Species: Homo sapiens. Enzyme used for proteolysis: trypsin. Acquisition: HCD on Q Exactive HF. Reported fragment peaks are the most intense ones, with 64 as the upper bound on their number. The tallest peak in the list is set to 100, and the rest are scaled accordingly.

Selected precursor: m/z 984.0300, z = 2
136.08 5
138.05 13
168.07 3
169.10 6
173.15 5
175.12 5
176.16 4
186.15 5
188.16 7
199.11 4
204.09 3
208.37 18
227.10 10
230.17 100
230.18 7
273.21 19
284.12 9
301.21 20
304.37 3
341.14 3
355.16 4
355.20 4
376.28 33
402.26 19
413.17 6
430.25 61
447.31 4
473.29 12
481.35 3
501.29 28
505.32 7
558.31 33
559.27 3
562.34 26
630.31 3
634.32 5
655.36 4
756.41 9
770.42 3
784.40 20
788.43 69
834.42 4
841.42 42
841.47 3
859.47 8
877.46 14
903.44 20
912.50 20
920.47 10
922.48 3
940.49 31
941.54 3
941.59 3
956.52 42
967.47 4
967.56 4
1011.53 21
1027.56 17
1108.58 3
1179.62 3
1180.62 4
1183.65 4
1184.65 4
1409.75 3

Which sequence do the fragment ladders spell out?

Precursor record: m/z 984.0300 | charge 2+ | neutral mass 1966.045 Da.

The y series goes from the C-terminus, and its starting value is water plus a proton (19.018):
y1 376.28: +357.26 = K(+229.16)
y2 505.32: +129.04 = E
y3 562.34: +57.02 = G
y5 788.43: +226.09 = perhaps E + P (order unknown)
y6 859.47: +71.04 = A
y7 956.52: +97.05 = P
y8 1027.56: +71.04 = A
y ion 1183.65: +156.09 = perhaps R, or G + V (order unknown)
y ion 1409.75: +226.10 = perhaps E + P (order unknown)
From the last y ion to the whole peptide (MH+): 557.30 = unidentified residues

b ladder as read from the N-terminus, with a proton (1.007) as the base:
b1 301.21: +300.20 = A with the terminal +229.16
b2 430.25: +129.04 = E
b3 501.29: +71.04 = A
b4 558.31: +57.02 = G
b5 655.36: +97.05 = P
b6 784.40: +129.04 = E
b7 841.42: +57.02 = G
b8 940.49: +99.07 = V
b9 1011.53: +71.04 = A
b10 1108.58: +97.05 = P
b11 1179.62: +71.04 = A

From these steps alone: (tmt)-AEAGPEGVAPA<gap 226.09>GEK(tmt).

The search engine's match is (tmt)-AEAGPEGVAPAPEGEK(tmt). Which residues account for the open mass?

PE weighs 226.095, for the gap of 226.09.
The whole peptide comes to 1966.041 Da, against 1966.045 measured.

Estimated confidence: near certain, 99%
Labelled peaks: 169.10 -> AP internal; 199.11 -> PE-28 internal; 227.10 -> PE internal; 230.17 -> intact tag; 273.21 -> a1; 284.12 -> GPE internal; 301.21 -> b1; 341.14 -> GPEG internal; 355.16 -> EAGP internal; 376.28 -> y1; 402.26 -> a2; 413.17 -> PEGE internal; 430.25 -> b2; 473.29 -> a3; 501.29 -> b3; 505.32 -> y2; 558.31 -> b4; 562.34 -> y3; 655.36 -> b5; 756.41 -> a6; 770.42 -> y5-18; 784.40 -> b6; 788.43 -> y5; 841.42 -> b7; 841.47 -> y6-18; 859.47 -> y6; 912.50 -> a8; 922.48 -> b8-18; 940.49 -> b8; 956.52 -> y7; 1011.53 -> b9; 1027.56 -> y8; 1108.58 -> b10; 1179.62 -> b11; 1180.62 -> b11 13C; 1183.65 -> y10; 1184.65 -> y10 13C; 1409.75 -> y12